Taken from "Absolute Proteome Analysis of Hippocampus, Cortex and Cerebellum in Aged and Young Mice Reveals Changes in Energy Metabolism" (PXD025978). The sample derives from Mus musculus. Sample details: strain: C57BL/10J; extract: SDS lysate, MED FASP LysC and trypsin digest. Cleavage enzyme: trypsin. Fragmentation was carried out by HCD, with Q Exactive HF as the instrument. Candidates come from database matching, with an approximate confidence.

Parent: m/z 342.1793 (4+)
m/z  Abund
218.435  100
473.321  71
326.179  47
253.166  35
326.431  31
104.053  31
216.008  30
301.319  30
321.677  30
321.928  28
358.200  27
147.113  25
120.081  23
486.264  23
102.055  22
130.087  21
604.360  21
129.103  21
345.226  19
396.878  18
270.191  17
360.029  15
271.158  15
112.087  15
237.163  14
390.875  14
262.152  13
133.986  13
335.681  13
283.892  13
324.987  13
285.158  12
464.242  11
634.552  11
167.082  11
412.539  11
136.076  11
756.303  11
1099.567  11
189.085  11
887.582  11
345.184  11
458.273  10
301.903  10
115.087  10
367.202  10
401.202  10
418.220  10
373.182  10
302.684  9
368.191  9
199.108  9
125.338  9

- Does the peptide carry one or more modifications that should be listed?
  Yes, the peptide bears oxidation on M5.

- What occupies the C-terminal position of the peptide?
  K = lysine.

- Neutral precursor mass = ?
  Neutral mass: 1364.688 Da; formula: (m/z − 1.00728) × 4.

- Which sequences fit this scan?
  LRSEM(+15.99)EMGLRK (almost certain, 99%)

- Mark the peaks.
  473.321 is y4; 326.179 is precursor-CH4SO++++; 253.166 is b2-NH3; 326.431 is precursor-CH4SO++++ isotope; 104.053 is Imm-M; 358.200 is y6-H2O++; 147.113 is y1; 486.264 is b4; 102.055 is Imm-E; 130.087 is y1-NH3; 604.360 is y5; 129.103 is y1-H2O; 270.191 is b2; 112.087 is Imm-R-NH3; 237.163 is y4++; 458.273 is a4; 367.202 is y6++; 373.182 is int(RSE); 302.684 is y5++

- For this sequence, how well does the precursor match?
  Referenced to the computed m/z of 342.1799, the error is -1.7 ppm.

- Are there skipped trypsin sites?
  2 (after R2 and R10).